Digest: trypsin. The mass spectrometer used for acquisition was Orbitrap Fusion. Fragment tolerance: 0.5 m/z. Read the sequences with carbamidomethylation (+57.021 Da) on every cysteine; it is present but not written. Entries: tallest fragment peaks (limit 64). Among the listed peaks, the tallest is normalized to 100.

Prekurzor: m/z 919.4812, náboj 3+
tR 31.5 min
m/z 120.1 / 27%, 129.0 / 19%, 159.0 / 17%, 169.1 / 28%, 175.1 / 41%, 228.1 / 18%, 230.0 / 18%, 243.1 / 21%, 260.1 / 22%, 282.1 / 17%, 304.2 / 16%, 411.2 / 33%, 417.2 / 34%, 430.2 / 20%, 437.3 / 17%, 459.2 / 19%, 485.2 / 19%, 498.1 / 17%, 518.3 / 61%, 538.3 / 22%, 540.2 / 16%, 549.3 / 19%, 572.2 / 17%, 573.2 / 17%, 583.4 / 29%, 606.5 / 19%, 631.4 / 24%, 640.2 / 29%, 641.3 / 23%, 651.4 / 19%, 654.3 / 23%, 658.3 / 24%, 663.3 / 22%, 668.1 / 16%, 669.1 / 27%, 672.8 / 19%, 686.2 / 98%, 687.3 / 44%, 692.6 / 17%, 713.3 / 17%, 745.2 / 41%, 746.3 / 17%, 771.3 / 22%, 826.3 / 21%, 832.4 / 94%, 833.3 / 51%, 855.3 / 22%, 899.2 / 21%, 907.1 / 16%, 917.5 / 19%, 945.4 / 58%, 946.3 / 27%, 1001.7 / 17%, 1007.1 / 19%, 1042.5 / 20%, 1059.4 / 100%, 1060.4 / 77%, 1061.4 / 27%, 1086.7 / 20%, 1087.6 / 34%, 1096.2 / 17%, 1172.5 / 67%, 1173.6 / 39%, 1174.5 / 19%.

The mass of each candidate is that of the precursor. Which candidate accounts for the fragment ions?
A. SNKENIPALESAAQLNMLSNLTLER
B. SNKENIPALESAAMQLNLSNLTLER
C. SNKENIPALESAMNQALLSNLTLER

Answer: B
Counting the matched b and y ions gives 16 for A, 18 for B and 15 for C.

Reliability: confident, 99%
Fragment ions:
  175.1 y1+
  304.2 y2+
  417.2 y3+
  518.3 y4+
  631.4 y5+
  745.2 y6+
  832.4 y7+
  945.4 y8+
  1059.4 y9+
  1172.5 y10+
  459.2 b4+
  230.0 b4++
  573.2 b5+
  686.2 b6+
  663.3 b13++
  1042.5 y9-NH3+
  669.1 b6-NH3+
  654.3 b13-H2O++
  658.3 a6+
  826.3 a8+
  687.3 b6+ isotope
  746.3 y6+ isotope
  833.3 y7+ isotope
  946.3 y8+ isotope
  1060.4 y9+ isotope
  1173.6 y10+ isotope